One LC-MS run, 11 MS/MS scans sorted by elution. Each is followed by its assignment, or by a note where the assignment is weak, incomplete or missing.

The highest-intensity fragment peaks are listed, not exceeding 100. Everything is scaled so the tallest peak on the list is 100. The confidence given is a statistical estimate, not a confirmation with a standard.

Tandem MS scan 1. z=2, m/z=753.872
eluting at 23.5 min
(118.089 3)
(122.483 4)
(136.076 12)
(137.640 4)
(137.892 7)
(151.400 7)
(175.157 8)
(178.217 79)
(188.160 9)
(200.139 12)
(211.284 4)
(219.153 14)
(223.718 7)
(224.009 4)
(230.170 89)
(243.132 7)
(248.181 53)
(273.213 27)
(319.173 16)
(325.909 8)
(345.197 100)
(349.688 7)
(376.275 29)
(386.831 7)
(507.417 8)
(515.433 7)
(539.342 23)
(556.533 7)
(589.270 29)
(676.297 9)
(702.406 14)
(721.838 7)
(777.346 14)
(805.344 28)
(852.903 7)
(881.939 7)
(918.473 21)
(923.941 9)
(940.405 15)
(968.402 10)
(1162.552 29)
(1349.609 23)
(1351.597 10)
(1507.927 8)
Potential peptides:
- (+229.16)-N(+0.98)EDSEYYK(+229.16): 99%
Molecular formula: C61[13C]8H101N11[15N]2O24; Precursor neutral mass: 1505.729 Da
Annotation:
- 376.275: y1
- 539.342: y2
- 702.406: y3
- 918.473: y5
- 1162.552: y7
- 345.197: b1
- 589.270: b3
- 676.297: b4
- 805.344: b5
- 968.402: b6
- 777.346: a5
- 940.405: a6
- 136.076: Y immonium
- 230.170: cleaved tag

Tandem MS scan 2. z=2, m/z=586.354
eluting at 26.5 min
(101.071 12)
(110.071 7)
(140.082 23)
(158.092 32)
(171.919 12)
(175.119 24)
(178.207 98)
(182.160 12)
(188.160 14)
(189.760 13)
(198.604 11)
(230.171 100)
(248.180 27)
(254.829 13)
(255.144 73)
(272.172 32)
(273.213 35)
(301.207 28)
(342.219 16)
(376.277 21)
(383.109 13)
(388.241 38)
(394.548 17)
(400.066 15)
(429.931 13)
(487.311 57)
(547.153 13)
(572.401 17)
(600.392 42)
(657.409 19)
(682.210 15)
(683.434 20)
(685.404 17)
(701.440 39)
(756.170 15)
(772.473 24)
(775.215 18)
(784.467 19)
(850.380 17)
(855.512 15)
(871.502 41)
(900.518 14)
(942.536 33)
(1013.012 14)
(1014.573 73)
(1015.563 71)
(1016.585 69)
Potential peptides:
- (+229.16)-ASVLTAQPR: 99%
Molecular formula: C48[13C]4H91N14[15N]O15; Precursor neutral mass: 1170.693 Da
Annotation:
- 175.119: y1
- 272.172: y2
- 685.404: y6
- 784.467: y7
- 871.502: y8
- 301.207: b1
- 388.241: b2
- 487.311: b3
- 600.392: b4
- 701.440: b5
- 772.473: b6
- 158.092: y1-17
- 255.144: y2-17
- 683.434: b5-18
- 273.213: a1
- 572.401: a4
- 101.071: Q immonium
- 230.171: cleaved tag

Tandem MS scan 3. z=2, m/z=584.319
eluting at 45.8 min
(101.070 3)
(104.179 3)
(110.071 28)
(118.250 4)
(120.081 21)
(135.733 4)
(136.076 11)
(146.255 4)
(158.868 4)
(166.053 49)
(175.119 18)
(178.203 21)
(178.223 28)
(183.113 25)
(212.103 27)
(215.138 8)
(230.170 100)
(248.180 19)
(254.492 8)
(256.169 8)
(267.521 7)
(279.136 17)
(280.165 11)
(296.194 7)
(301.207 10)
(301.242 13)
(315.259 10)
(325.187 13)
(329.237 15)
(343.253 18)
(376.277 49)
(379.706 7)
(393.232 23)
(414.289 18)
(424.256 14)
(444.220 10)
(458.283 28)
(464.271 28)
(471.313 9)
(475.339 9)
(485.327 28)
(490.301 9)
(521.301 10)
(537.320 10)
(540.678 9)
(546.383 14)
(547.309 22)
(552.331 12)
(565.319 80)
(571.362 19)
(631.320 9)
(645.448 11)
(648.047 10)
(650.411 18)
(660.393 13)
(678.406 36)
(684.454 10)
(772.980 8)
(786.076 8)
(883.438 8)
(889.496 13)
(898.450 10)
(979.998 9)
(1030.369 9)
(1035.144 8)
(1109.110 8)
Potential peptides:
- (+229.16)-YATLPNIM(+15.99): 99%
Molecular formula: C50[13C]4H87N10[15N]O15S; Precursor neutral mass: 1166.623 Da
Annotation:
- 166.053: y1
- 279.136: y2
- 393.232: b1
- 464.271: b2
- 565.319: b3
- 678.406: b4
- 889.496: b6
- 215.138: y2-64
- 547.309: b3-18
- 660.393: b4-18
- 537.320: a3
- 650.411: a4
- 325.187: int(LPN)
- 136.076: Y immonium
- 230.170: cleaved tag

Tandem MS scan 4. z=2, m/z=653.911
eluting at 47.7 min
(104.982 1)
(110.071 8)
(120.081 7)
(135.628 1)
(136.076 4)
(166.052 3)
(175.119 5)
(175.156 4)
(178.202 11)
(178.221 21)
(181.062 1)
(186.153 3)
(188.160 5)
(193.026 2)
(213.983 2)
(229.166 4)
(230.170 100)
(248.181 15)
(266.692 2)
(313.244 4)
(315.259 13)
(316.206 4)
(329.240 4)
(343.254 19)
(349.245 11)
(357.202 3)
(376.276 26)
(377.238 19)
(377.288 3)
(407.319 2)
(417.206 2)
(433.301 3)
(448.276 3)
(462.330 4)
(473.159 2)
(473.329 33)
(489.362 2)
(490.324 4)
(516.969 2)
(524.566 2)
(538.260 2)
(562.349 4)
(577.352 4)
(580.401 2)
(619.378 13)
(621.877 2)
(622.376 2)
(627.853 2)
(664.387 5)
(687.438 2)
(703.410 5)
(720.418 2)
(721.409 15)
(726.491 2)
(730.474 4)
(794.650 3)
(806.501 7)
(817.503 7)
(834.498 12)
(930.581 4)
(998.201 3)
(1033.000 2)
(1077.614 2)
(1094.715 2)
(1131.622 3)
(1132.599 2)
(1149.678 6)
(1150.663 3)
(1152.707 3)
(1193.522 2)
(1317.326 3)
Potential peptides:
- (+229.16)-FISSGLPK(+229.16): 99%
Molecular formula: C56[13C]8H105N11[15N]2O15; Precursor neutral mass: 1305.807 Da
Annotation:
- 376.276: y1
- 473.329: y2
- 730.474: y5
- 817.503: y6
- 930.581: y7
- 377.238: b1
- 490.324: b2
- 577.352: b3
- 664.387: b4
- 721.409: b5
- 834.498: b6
- 703.410: b5-18
- 349.245: a1
- 462.330: a2
- 806.501: a6
- 120.081: F immonium
- 230.170: cleaved tag

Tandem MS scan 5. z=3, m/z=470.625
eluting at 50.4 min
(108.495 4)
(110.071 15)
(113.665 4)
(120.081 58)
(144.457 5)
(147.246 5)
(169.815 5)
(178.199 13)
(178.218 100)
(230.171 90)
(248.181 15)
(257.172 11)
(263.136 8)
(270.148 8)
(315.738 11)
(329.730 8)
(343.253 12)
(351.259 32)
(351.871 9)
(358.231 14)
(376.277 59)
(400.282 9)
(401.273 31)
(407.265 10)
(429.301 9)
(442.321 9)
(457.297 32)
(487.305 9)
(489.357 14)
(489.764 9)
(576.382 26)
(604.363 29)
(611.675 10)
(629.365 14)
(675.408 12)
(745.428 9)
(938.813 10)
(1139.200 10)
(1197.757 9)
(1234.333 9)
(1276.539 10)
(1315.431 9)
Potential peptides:
- (+229.16)-LGGFASASLK(+229.16) as its M+1 isotope: 99%
Molecular formula: C59[13C]8H111N13[15N]2O17; Precursor neutral mass: 1408.853 Da (M+1 peak)
Annotation:
- 376.277: y1
- 489.357: y2
- 576.382: y3
- 343.253: b1
- 400.282: b2
- 457.297: b3
- 604.363: b4
- 675.408: b5
- 429.301: a3
- 120.081: F immonium
- 230.171: cleaved tag

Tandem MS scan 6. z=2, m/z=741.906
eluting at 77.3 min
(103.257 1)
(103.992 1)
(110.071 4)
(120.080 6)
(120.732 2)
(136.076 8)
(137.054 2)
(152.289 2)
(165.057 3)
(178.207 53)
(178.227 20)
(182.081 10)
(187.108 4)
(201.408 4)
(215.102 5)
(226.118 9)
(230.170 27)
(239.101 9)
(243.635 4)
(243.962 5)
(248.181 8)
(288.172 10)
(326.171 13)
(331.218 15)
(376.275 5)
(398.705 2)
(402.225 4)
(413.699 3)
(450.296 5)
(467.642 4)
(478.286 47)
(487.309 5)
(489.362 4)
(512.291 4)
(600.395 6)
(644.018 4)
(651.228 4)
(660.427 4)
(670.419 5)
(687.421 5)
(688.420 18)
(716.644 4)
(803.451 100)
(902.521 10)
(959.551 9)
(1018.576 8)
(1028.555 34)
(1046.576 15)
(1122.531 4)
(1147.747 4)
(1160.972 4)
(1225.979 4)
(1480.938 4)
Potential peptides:
- (+229.16)-TFPLDVGSVVGY: 99%
Molecular formula: C67[13C]4H108N13[15N]O20; Precursor neutral mass: 1481.797 Da
Annotation:
- 182.081: y1
- 239.101: y2
- 331.218: b1
- 478.286: b2
- 688.420: b4
- 803.451: b5
- 902.521: b6
- 959.551: b7
- 1046.576: b8
- 670.419: b4-18
- 1028.555: b8-18
- 450.296: a2
- 660.427: a4
- 1018.576: a8
- 187.108: int(SV)
- 215.102: int(DV)
- 326.171: int(PLD)
- 120.080: F immonium
- 136.076: Y immonium
- 230.170: cleaved tag

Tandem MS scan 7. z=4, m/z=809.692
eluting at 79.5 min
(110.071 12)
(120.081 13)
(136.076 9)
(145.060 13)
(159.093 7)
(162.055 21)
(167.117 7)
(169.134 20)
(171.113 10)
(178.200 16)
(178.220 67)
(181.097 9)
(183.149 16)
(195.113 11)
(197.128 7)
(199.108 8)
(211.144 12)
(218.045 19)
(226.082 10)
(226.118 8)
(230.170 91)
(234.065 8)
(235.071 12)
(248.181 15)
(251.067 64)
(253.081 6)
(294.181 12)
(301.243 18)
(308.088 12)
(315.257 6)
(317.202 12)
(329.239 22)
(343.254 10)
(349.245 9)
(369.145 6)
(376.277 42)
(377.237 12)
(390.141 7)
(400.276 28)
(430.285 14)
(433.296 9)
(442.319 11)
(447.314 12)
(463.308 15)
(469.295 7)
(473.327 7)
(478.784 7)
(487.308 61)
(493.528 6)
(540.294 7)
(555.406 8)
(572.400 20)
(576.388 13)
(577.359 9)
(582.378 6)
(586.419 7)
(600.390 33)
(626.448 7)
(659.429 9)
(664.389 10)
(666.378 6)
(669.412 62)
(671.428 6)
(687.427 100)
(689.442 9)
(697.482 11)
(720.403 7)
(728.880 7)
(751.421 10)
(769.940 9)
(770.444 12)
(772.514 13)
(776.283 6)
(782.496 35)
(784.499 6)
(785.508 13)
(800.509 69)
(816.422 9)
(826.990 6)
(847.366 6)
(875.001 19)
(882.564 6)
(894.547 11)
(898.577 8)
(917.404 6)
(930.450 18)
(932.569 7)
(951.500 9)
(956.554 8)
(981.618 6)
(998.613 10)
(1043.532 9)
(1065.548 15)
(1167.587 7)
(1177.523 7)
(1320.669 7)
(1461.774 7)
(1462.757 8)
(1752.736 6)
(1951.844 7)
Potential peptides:
- (+229.16)-SLFSSAENEPPVPLVGNW(+31.99)RPPQPVK(+229.16): 35%
Precursor neutral mass: 3234.739 Da
Annotation:
- 376.277: y1
- 572.400: y3
- 894.547: y6
- 720.403: y10(2+)
- 769.940: y11(2+)
- 875.001: y13(2+)
- 317.202: b1
- 430.285: b2
- 577.359: b3
- 664.389: b4
- 751.421: b5
- 951.500: b7
- 1065.548: b8
- 120.081: F immonium
- 159.093: W immonium
- 230.170: cleaved tag
- 770.444: y11(2+)+i

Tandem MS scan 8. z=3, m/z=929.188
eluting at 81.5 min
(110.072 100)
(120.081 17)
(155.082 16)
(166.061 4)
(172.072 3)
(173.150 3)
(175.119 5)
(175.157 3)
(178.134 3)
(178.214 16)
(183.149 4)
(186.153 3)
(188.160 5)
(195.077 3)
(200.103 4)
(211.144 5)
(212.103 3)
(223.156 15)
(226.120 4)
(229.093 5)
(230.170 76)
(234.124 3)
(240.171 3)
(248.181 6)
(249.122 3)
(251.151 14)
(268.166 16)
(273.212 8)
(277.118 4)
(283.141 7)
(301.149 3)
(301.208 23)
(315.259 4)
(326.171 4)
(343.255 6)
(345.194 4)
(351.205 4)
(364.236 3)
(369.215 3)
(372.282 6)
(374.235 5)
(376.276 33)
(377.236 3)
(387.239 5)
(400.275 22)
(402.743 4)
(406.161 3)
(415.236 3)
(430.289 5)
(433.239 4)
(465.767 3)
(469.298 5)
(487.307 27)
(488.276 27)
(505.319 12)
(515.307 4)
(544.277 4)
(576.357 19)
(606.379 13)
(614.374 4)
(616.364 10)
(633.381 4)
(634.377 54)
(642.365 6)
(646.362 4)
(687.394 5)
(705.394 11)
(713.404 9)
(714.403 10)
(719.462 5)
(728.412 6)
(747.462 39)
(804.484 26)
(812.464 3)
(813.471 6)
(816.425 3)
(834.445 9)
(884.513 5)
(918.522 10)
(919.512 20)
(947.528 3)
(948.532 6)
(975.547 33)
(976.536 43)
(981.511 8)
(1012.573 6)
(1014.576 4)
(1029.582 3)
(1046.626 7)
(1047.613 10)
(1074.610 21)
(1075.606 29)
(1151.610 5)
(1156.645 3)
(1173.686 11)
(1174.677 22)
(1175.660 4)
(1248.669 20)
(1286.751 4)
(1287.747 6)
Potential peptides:
- (+229.16)-AVSFIGN(+0.98)GVVIHLPGLFEEAEK(+229.16): 75%
Precursor neutral mass: 2784.542 Da
Annotation:
- 376.276: y1
- 505.319: y2
- 576.357: y3
- 705.394: y4
- 834.445: y5
- 981.511: y6
- 1151.610: y8
- 1248.669: y9
- 301.208: b1
- 400.275: b2
- 487.307: b3
- 634.377: b4
- 747.462: b5
- 804.484: b6
- 919.512: b7
- 976.536: b8
- 1075.606: b9
- 1174.677: b10
- 1287.747: b11
- 687.394: y4-18
- 816.425: y5-18
- 469.298: b3-18
- 616.364: b4-18
- 1156.645: b10-18
- 273.212: a1
- 372.282: a2
- 606.379: a4
- 719.462: a5
- 948.532: a8
- 155.082: int(PG)
- 183.149: int(LP-28)
- 211.144: int(LP)
- 223.156: int(IH-28)
- 249.122: int(FE-28)
- 251.151: int(IH)
- 268.166: int(LPG)
- 277.118: int(FE)
- 364.236: int(IHL)
- 406.161: int(FEE)
- 415.236: int(PGLF)
- 544.277: int(PGLFE)
- 110.072: H immonium
- 120.081: F immonium
- 230.170: cleaved tag

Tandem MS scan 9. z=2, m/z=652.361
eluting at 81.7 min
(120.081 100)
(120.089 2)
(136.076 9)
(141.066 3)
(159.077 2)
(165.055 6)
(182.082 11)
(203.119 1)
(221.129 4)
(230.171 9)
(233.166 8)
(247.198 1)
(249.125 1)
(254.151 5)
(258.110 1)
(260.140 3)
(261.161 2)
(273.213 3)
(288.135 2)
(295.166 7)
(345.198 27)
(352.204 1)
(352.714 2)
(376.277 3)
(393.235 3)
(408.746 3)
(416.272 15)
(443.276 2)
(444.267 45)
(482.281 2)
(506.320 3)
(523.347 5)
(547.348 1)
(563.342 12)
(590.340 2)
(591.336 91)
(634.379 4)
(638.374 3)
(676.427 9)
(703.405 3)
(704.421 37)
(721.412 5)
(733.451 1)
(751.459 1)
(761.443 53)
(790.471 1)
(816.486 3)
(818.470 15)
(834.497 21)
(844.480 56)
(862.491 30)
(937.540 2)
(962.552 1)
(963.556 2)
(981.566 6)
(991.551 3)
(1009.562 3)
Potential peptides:
- (+229.16)-DVFLGTFLY: 99%
Molecular formula: C62[13C]4H95N10[15N]O16; Precursor neutral mass: 1302.707 Da
Annotation:
- 182.082: y1
- 295.166: y2
- 345.198: b1
- 444.267: b2
- 591.336: b3
- 704.421: b4
- 761.443: b5
- 862.491: b6
- 1009.562: b7
- 844.480: b6-18
- 991.551: b7-18
- 416.272: a2
- 563.342: a3
- 676.427: a4
- 733.451: a5
- 834.497: a6
- 981.566: a7
- 141.066: int(GT-18)
- 159.077: int(GT)
- 221.129: int(TF-28)
- 233.166: int(FL-28)
- 249.125: int(TF)
- 261.161: int(FL)
- 120.081: F immonium
- 136.076: Y immonium
- 230.171: cleaved tag

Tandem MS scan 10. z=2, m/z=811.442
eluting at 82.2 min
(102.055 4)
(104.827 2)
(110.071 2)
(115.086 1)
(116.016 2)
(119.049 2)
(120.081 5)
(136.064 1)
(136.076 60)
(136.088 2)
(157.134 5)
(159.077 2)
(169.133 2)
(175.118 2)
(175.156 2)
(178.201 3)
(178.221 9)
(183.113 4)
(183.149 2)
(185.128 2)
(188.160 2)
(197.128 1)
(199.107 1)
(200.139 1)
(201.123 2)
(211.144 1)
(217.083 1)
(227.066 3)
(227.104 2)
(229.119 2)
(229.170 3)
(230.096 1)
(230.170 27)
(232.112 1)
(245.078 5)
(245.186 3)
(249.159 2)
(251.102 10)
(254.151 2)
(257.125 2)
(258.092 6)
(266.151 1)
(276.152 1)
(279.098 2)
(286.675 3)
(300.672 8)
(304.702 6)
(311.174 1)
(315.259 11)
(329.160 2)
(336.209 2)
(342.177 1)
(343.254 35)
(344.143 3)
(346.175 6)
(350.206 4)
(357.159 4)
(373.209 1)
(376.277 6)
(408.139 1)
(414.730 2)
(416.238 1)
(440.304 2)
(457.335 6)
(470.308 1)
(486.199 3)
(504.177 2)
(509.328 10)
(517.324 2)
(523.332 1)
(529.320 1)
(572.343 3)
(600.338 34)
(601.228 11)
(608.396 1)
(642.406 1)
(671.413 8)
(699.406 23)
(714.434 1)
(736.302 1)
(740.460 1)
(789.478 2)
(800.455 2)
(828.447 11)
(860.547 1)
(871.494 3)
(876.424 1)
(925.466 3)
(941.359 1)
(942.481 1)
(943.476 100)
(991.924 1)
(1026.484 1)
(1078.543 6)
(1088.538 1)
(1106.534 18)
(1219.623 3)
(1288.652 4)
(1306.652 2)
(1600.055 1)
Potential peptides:
- (+229.16)-LPC(+57.02)VEDYLSAIL: 99%
Molecular formula: C71[13C]4H121N14[15N]O22S; Precursor neutral mass: 1620.869 Da
Annotation:
- 245.186: y2
- 343.254: b1
- 440.304: b2
- 600.338: b3
- 699.406: b4
- 828.447: b5
- 943.476: b6
- 1106.534: b7
- 1219.623: b8
- 1306.652: b9
- 925.466: b6-18
- 1288.652: b9-18
- 315.259: a1
- 572.343: a3
- 671.413: a4
- 800.455: a5
- 1078.543: a7
- 157.134: int(AI-28)
- 159.077: int(SA)
- 183.113: int(LS-18)
- 185.128: int(AI)
- 201.123: int(LS)
- 217.083: int(ED-28)
- 227.066: int(ED-18)
- 229.119: int(VE)
- 230.096: int(PC(+57.02)-28)
- 245.078: int(ED)
- 251.102: int(DY-28)
- 258.092: int(PC(+57.02))
- 279.098: int(DY)
- 344.143: int(VED)
- 357.159: int(PC(+57.02)V)
- 408.139: int(EDY)
- 486.199: int(PC(+57.02)VE)
- 504.177: int(C(+57.02)VED)
- 601.228: int(PC(+57.02)VED)
- 102.055: E immonium
- 136.076: Y immonium
- 230.170: cleaved tag

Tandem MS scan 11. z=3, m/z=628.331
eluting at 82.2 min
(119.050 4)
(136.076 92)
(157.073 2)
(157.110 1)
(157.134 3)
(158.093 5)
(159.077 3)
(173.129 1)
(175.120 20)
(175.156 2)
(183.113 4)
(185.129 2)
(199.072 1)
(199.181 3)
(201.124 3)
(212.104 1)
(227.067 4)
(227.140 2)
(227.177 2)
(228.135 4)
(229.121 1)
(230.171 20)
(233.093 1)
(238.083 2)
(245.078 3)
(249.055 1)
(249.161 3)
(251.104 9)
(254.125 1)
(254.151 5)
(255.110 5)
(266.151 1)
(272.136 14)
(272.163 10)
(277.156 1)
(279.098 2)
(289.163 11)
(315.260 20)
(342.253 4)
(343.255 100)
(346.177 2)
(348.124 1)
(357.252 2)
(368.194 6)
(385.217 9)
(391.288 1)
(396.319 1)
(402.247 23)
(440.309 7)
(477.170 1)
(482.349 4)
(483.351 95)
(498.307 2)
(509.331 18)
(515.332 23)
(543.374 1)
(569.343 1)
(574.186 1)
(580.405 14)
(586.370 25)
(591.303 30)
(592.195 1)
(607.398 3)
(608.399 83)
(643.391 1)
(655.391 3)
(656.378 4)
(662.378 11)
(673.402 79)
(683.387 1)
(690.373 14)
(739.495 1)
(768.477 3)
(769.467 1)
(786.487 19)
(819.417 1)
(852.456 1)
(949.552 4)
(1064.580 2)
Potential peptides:
- (+229.16)-LPC(+47.98)VEDYLSAILNR: 90%
Molecular formula: C79[13C]4H136N19[15N]O27S; Precursor neutral mass: 1881.971 Da
Annotation:
- 175.120: y1
- 289.163: y2
- 402.247: y3
- 515.332: y4
- 586.370: y5
- 673.402: y6
- 786.487: y7
- 949.552: y8
- 1064.580: y9
- 343.255: b1
- 440.309: b2
- 591.303: b3
- 690.373: b4
- 819.417: b5
- 157.110: y1-18
- 158.093: y1-17
- 272.136: y2-17
- 385.217: y3-17
- 498.307: y4-17
- 569.343: y5-17
- 655.391: y6-18
- 656.378: y6-17
- 768.477: y7-18
- 769.467: y7-17
- 315.260: a1
- 662.378: a4
- 157.134: int(AI-28)
- 159.077: int(SA)
- 173.129: int(LS-28)
- 183.113: int(LS-18)
- 185.129: int(AI)
- 199.181: int(IL-28)
- 201.124: int(LS)
- 227.067: int(ED-18)
- 227.177: int(IL)
- 228.135: int(LN)
- 229.121: int(VE)
- 245.078: int(ED)
- 249.055: int(PC(+47.98))
- 249.161: int(YL-28)
- 251.104: int(DY-28)
- 254.151: int(LSA-18)
- 272.163: int(LSA)
- 277.156: int(YL)
- 279.098: int(DY)
- 348.124: int(PC(+47.98)V)
- 477.170: int(PC(+47.98)VE)
- 592.195: int(PC(+47.98)VED)
- 136.076: Y immonium
- 230.171: cleaved tag

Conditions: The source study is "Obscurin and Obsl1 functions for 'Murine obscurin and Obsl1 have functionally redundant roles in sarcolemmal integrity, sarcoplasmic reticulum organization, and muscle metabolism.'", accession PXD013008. Organism of origin: Mus musculus. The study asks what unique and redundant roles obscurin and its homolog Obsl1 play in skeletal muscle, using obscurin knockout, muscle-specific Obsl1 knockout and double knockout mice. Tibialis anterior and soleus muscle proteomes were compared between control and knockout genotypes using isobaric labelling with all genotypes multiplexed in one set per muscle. The sample: run type: fraction series; material: soleus muscle. Peptides were produced with trypsin as the protease. Measured on LTQ Orbitrap Elite (HCD).